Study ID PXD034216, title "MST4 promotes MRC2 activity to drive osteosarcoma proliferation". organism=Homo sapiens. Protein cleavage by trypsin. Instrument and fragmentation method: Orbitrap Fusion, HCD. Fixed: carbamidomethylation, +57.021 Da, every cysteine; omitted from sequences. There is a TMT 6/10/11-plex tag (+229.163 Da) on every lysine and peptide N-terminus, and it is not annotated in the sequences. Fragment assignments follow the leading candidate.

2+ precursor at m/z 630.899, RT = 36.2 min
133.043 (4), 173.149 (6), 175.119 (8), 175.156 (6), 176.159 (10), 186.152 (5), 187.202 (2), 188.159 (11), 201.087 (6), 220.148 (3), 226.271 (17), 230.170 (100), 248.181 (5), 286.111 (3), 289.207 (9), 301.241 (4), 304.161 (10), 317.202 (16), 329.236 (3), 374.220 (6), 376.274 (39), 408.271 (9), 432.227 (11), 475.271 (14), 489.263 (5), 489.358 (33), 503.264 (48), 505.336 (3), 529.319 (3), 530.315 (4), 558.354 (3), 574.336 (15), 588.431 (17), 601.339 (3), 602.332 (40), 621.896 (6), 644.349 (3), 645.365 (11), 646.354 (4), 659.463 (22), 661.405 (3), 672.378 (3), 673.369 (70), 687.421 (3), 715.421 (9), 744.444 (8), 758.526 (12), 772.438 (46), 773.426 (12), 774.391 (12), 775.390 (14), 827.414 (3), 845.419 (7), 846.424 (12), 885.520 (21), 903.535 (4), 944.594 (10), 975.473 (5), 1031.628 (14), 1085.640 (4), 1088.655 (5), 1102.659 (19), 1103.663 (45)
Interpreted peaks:
230.170,cleaved tag
289.207,a(1)
317.202,b(1)
374.220,b(2)
376.274,y(1)
475.271,a(3)
489.358,y(2)
503.264,b(3)
574.336,a(4)
588.431,y(3)
602.332,b(4)
621.896,prec-H2O++
659.463,y(4)
673.369,b(5)
744.444,a(6)
758.526,y(5)
772.438,b(6)
885.520,b(7)
944.594,y(7)
Hits:
1. SGEVAVLK: 0.99
Modified residues: only the fixed ones; Theoretical neutral mass: 1259.7855 Da; Residues whose order the peaks leave open: none